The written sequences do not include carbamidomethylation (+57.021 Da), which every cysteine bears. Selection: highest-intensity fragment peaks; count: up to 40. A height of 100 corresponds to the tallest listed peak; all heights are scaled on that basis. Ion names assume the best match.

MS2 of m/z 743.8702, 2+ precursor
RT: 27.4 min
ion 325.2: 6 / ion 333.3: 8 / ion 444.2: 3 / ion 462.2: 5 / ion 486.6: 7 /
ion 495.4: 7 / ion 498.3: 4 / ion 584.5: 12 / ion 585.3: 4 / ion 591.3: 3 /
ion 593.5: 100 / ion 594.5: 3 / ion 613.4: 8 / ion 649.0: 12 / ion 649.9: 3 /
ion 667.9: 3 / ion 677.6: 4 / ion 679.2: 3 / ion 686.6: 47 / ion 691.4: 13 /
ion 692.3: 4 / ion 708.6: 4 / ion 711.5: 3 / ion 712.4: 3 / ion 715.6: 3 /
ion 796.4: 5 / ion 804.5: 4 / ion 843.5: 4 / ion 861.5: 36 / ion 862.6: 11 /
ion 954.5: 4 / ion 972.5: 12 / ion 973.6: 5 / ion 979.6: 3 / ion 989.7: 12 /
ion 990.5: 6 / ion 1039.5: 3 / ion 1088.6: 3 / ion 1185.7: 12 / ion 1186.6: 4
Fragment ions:
mz,ion
333.3,y(3)+
462.2,y(4)+
691.4,y(6)+
804.5,y(7)+
861.5,y(8)+
989.7,y(9)+
495.4,y(9)++
1088.6,y(10)+
1185.7,y(11)+
593.5,y(11)++
686.6,y(13)++
498.3,b(5)+
796.4,b(8)+
444.2,y(4)-H2O+
843.5,y(8)-H2O+
972.5,y(9)-NH3+
584.5,y(11)-H2O++
649.0,y(12)-H2O++
692.3,y(6)+ isotope
862.6,y(8)+ isotope
973.6,y(9)-NH3+ isotope
990.5,y(9)+ isotope
1186.6,y(11)+ isotope
Leading candidate: DGEPVQGLTKEGEK
Match confidence: secure
Calculated monoisotopic mass: 1485.7311 Da
Order not fixed by the main ion series: G2-E3, T9-K10, G12-K14

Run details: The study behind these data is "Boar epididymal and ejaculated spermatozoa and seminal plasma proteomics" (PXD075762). Source organism: Sus scrofa domesticus. Sample details: strain: Pietrain; material: ejaculated spermatozoa; health: mature fertile; fraction: gel band 3; extract: SDS extraction, SDS-PAGE in-gel tryptic digest. The proteins had been digested by trypsin. These are CID spectra acquired on LTQ Orbitrap Velos. The fragment scans are low resolution (about ±0.5 m/z).